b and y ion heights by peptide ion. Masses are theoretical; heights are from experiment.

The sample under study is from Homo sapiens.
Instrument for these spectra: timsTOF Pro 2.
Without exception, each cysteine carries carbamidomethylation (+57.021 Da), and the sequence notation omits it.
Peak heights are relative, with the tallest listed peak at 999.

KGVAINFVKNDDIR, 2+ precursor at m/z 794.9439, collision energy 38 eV
m_z:288.203; intensity:999; id:y2
m_z:356.229; intensity:467; id:b4
m_z:518.257; intensity:453; id:y4
m_z:469.313; intensity:434; id:b5
m_z:632.300; intensity:421; id:y5
m_z:730.425; intensity:414; id:b7
m_z:1301.685; intensity:381; id:b12
m_z:583.356; intensity:368; id:b6
m_z:403.230; intensity:329; id:y3
m_z:1304.696; intensity:296; id:y11
m_z:1120.575; intensity:256; id:y9
m_z:1006.532; intensity:243; id:y8
m_z:760.395; intensity:197; id:y6
m_z:859.463; intensity:184; id:y7
m_z:829.493; intensity:164; id:b8
m_z:1460.786; intensity:151; id:y13
m_z:1233.659; intensity:131; id:y10
m_z:1186.658; intensity:72; id:b11
m_z:957.588; intensity:66; id:b9

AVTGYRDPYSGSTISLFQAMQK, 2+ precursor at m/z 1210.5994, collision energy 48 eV
m_z:605.308; intensity:999; id:y5
m_z:763.373; intensity:777; id:b7
m_z:477.249; intensity:694; id:y4
m_z:1023.489; intensity:278; id:b9
m_z:1468.707; intensity:278; id:b14

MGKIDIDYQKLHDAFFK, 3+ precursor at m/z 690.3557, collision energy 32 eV
m_z:764.373; intensity:999; id:y6
m_z:430.248; intensity:921; id:b4
m_z:820.409; intensity:780; id:y13^2
m_z:969.510; intensity:734; id:y16^2
m_z:658.359; intensity:718; id:b6
m_z:877.457; intensity:687; id:y7
m_z:888.443; intensity:421; id:b15^2
m_z:503.279; intensity:406; id:y8^2
m_z:439.232; intensity:375; id:y7^2
m_z:648.840; intensity:375; id:y10^2
m_z:706.354; intensity:359; id:y11^2
m_z:773.386; intensity:312; id:b7
m_z:627.314; intensity:219; id:y5
m_z:317.164; intensity:172; id:b3
m_z:876.951; intensity:172; id:y14^2
m_z:1296.674; intensity:172; id:y10
m_z:1639.812; intensity:156; id:y13

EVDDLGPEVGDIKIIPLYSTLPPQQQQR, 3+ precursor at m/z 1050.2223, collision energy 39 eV
m_z:881.459; intensity:999; id:y7
m_z:441.233; intensity:874; id:y7^2
m_z:392.707; intensity:478; id:y6^2
m_z:955.547; intensity:331; id:y16^2
m_z:1239.574; intensity:331; id:b12
m_z:1098.113; intensity:326; id:y19^2
m_z:984.022; intensity:288; id:b18^2
m_z:778.415; intensity:266; id:y13^2
m_z:1078.062; intensity:255; id:b20^2
m_z:740.880; intensity:239; id:b14^2
m_z:954.441; intensity:233; id:b9
m_z:1027.538; intensity:195; id:b19^2
m_z:784.406; intensity:174; id:y6
m_z:1260.695; intensity:168; id:y22^2
m_z:591.815; intensity:163; id:y10^2
m_z:994.543; intensity:147; id:y8
m_z:1345.747; intensity:147; id:y24^2
m_z:1289.205; intensity:141; id:y23^2
m_z:684.338; intensity:136; id:b13^2
m_z:1134.604; intensity:136; id:b21^2
m_z:1182.623; intensity:136; id:y10
m_z:572.256; intensity:130; id:b5
m_z:1555.823; intensity:125; id:y13
m_z:1593.837; intensity:119; id:b15
m_z:797.422; intensity:81; id:b15^2
m_z:459.172; intensity:65; id:b4
m_z:1095.591; intensity:65; id:y9
m_z:629.278; intensity:60; id:b6
m_z:855.373; intensity:60; id:b8

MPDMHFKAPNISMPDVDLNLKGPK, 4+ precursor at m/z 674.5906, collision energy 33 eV
m_z:707.374; intensity:999; id:y13^2
m_z:442.764; intensity:923; id:y8^2
m_z:598.338; intensity:923; id:y11^2
m_z:685.323; intensity:772; id:b12^2
m_z:750.843; intensity:772; id:b13^2
m_z:1195.668; intensity:741; id:y11
m_z:429.282; intensity:651; id:y4
m_z:663.858; intensity:636; id:y12^2
m_z:958.427; intensity:636; id:b8
m_z:244.166; intensity:605; id:y2
m_z:656.409; intensity:590; id:y6
m_z:612.227; intensity:560; id:b5
m_z:301.187; intensity:424; id:y3
m_z:884.520; intensity:363; id:y8
m_z:983.588; intensity:166; id:y9
m_z:344.127; intensity:151; id:b3
m_z:1326.709; intensity:151; id:y12